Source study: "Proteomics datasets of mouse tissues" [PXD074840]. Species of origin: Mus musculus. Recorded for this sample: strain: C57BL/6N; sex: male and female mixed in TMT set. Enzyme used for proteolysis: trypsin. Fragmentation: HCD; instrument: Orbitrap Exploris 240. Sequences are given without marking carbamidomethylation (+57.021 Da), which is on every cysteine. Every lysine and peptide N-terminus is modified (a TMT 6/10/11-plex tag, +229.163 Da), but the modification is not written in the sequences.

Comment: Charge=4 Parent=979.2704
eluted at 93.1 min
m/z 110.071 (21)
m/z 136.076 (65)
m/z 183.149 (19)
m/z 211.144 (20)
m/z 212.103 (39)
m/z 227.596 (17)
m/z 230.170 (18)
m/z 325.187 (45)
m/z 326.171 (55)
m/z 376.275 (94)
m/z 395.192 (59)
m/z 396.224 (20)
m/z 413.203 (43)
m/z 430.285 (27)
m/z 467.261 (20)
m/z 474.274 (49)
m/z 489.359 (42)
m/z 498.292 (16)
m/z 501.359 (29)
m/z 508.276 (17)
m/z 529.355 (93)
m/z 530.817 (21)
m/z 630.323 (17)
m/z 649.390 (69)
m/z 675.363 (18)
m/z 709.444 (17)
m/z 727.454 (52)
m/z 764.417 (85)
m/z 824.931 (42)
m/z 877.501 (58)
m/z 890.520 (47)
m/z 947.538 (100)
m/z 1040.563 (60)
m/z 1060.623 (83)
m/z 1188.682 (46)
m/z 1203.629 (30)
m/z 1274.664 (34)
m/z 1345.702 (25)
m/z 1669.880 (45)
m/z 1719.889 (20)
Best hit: LSVPTYGLQCTQAAPLDSIPNLAAYYIDCIK (confidence 0.99)
Chemical formula: C171[13C]8H283N39[15N]2O52S2
Calculated monoisotopic mass: 3913.0411 Da
Mass error: +2.9 ppm
Bonds covered: 18 of 30
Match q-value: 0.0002
From protein: Fatty acid synthase (Fasn, P19096)
Stretches of unproven order: L1-S2, P4-T5, C10-A14, P15-I19, P20-L22
Matched peaks: 136.076 Y immonium | 183.149 int. PL-CO | 211.144 int. PL | 212.103 int. PN | 230.170 intact tag | 325.187 int. IPN | 326.171 int. PLD | 376.275 y1 | 396.224 int. PNLA | 413.203 int. PLDS | 430.285 b2 | 467.261 int. PNLAA | 489.359 y2 | 501.359 a3 | 529.355 b3 | 630.323 int. PNLAAY | 649.390 y3 | 709.444 b5-H2O | 727.454 b5 | 764.417 y4 | 877.501 y5 | 890.520 b6 | 947.538 b7 | 1040.563 y6 | 1060.623 b8 | 1188.682 b9 | 1203.629 y7 | 1274.664 y8 | 1345.702 y9 | 1669.880 y12 | 1719.889 b14